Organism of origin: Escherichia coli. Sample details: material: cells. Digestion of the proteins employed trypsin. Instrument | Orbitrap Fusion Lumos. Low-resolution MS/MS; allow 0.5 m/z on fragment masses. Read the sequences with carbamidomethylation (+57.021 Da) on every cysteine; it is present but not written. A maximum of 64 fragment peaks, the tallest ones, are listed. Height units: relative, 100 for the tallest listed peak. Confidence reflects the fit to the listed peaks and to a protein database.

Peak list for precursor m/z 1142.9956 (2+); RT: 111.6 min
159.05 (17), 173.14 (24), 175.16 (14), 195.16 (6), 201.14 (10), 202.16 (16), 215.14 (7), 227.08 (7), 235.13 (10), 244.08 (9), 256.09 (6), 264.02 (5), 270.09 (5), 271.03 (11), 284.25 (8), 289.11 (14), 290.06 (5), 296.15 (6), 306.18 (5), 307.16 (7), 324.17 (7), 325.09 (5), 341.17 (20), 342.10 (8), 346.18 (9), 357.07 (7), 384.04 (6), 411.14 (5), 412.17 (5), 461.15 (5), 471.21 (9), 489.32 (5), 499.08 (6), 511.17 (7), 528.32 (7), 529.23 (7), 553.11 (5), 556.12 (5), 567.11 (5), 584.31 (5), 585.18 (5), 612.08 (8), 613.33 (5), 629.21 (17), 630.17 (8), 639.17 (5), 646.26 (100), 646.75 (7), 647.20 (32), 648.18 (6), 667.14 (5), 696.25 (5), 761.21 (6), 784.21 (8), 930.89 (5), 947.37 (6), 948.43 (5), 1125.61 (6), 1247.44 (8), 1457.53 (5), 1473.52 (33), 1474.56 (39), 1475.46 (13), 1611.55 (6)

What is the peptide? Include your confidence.
#1 TVSNSWHPENWGEDGPWMR (0.99)

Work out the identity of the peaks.
646.26 -> y5; 1473.52 -> y12; 173.14 -> a2; 159.05 -> imm(W); 629.21 -> y5-NH3; 175.16 -> y1; 289.11 -> y2-NH3; 271.03 -> b3-NH3; 201.14 -> b2; 471.21 -> b5-H2O; 1247.44 -> y10; 630.17 -> y5-NH3+i; 784.21 -> a7; 947.37 -> y8; 761.21 -> y6; 1611.55 -> a14; 384.04 -> b4-H2O; 306.18 -> y2; 461.15 -> a5; 270.09 -> b3-H2O; 567.11 -> y9^2; 489.32 -> b5